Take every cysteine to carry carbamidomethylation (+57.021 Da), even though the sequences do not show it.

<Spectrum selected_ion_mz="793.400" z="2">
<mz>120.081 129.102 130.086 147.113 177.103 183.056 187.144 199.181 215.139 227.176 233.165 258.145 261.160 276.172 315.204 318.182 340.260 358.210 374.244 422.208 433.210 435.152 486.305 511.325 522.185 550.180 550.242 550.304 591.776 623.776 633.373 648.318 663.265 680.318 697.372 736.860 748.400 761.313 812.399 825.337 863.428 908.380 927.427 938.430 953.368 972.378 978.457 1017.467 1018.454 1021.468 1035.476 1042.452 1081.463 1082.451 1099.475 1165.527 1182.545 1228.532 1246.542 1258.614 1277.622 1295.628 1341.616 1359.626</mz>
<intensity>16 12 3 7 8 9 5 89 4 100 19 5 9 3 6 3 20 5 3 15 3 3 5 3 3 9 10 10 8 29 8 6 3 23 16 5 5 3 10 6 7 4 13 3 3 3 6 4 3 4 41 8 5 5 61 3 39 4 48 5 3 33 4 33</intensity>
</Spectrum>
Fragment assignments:
227.176,b2
199.181,a2
1099.475,y9
1246.542,y10
1035.476,y9-CH4SO
1182.545,y10-CH4SO
1295.628,y11-CH4SO
1359.626,y11
623.776,y10 2+
680.318,y11 2+
340.260,b3
233.165,LF-CO internal
697.372,y5
120.081,imm F
422.208,y3
927.427,y7
129.102,y1-H2O
550.242,y9 2+
812.399,y6
550.304,y4
261.160,LF internal
591.776,y10-CH4SO 2+
1042.452,y8
633.373,y5-CH4SO
863.428,y7-CH4SO
147.113,y1
978.457,y8-CH4SO
648.318,y11-CH4SO 2+
1081.463,y9-H2O
486.305,y4-CH4SO
358.210,y3-CH4SO
736.860,y12 2+
748.400,y6-CH4SO
1082.451,y9-NH3
258.145,y2-NH3
1228.532,y10-H2O
1341.616,y11-H2O
130.086,y1-NH3
318.182,LFG internal
435.152,FGDD internal
374.244,ILF internal
276.172,FK internal
433.210,LFGD internal
Call: IILFGDDDFKM[+15.9949]QK (almost certain, 99%)
Mods: oxidation on M11
Monoisotopic mass: 1584.7858 Da
Intensity explained: 89%
Precursor neutral mass: 1584.785 Da

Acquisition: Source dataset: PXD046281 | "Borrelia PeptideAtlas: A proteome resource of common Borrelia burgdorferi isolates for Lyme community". Sample source (organism): Borreliella burgdorferi. The sample: run type: fraction series; strain: B31-5A4; extract: total proteome, high pH reversed-phase fractionation; fraction: fraction 4.